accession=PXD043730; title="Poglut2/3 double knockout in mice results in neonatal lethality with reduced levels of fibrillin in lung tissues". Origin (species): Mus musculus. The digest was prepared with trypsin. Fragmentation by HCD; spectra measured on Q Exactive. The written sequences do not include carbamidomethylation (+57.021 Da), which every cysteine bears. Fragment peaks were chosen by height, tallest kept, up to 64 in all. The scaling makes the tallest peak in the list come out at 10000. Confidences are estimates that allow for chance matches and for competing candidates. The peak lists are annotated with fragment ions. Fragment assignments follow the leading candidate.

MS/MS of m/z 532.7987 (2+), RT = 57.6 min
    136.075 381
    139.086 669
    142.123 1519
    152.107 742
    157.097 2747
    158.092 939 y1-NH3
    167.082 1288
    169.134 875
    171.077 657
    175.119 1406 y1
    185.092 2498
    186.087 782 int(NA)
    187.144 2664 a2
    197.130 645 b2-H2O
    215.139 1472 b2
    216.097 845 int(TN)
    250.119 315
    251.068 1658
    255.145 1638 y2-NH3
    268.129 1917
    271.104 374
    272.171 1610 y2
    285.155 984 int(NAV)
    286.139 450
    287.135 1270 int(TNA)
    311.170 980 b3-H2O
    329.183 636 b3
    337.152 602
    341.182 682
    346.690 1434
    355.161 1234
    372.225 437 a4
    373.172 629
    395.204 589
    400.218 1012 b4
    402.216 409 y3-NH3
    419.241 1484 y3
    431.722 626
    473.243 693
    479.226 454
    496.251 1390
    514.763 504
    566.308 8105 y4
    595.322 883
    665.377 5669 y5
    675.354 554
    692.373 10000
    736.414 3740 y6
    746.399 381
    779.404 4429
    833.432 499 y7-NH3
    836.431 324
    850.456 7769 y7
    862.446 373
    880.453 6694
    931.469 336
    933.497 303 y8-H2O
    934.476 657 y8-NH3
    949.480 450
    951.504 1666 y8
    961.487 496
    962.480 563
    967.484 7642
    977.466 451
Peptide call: LTNAVFFPR [almost certain]
Modified residues: none
Formula: C51H77N13O12
Share of listed intensity explained: 45%
Bonds covered: 8 of 8
Protein match: Platelet-derived growth factor D (Pdgfd, Q925I7)
Protein's organism: Mus musculus